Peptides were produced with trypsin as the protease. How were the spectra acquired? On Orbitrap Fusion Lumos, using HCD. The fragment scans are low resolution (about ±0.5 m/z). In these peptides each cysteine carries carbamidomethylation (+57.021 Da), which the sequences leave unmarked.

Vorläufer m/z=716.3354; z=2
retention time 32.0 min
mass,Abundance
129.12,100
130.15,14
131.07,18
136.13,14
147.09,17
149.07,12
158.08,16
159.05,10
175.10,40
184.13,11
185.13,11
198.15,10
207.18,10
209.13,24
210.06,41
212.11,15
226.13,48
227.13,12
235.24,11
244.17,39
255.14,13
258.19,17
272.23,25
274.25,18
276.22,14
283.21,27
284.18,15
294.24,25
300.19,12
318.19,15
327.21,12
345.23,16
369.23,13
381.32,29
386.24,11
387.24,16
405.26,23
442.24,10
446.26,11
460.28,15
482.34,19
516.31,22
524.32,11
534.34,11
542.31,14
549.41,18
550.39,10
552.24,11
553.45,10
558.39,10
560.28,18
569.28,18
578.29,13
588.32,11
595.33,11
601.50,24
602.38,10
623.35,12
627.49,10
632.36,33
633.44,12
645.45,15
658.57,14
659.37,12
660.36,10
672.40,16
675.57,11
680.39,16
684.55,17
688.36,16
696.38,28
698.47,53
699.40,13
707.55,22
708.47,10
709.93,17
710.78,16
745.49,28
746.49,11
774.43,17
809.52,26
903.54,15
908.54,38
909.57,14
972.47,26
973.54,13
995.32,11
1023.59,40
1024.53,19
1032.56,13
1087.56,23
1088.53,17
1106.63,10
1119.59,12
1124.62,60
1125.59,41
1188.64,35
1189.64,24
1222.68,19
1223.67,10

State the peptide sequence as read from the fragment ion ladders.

From precursor m/z 716.3354 and charge 2+, the neutral mass comes to 1430.656 Da.

The y-ion series, read from the C-terminus, with a start of 19.018 (water plus a proton):
y1 175.10: +156.08 = R
y2 272.23: +97.13 = P
y3 386.24: +114.01 = N
y4 549.41: +163.17 = Y
y5 696.38: +146.97 = maybe F, or M(+15.99)
y6 809.52: +113.14 = L/I
y7 972.47: +162.95 = Y
y8 1087.56: +115.09 = D
y9 1188.64: +101.08 = T
From the last y ion up to MH+: 243.02 = possibly D + K/Q, or E + N, or G + W, or R + S

From the N-terminus, the b series, with one proton (1.007) as its origin:
b2 244.17: +243.16 = possibly D + K/Q, or E + N, or G + W, or R + S
b3 345.23: +101.06 = T
b4 460.28: +115.05 = D
b5 623.35: +163.07 = Y

Reading, N- to C-terminus: <243.16>TDYL<146.97>YNPR (unresolved stretches are given as masses). Any L could be I.

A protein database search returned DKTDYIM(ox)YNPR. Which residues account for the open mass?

243.16 Da is DK, whose residues add up to 243.122.
146.97 Da is M(ox), whose residues add up to 147.035.
Whole peptide: calculated 1430.650 Da, measured 1430.656.

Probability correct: 0.99
Marked peaks: 226.13 is b_2-H2O, 175.10 is y_1, 244.17 is b_2, 1188.64 is y_9, 696.38 is y_5, 972.47 is y_7, 809.52 is y_6, 272.23 is y_2, 1189.64 is y_9 iso1, 1087.56 is y_8, 405.26 is y_6 2+, 707.55 is precursor-H2O 2+, 549.41 is y_4, 1088.53 is y_8 iso1, 345.23 is b_3, 460.28 is b_4, 136.13 is immonium Y, 973.54 is y_7 iso1, 623.35 is b_5, 327.21 is b_3-H2O, 386.24 is y_3, 442.24 is b_4-H2O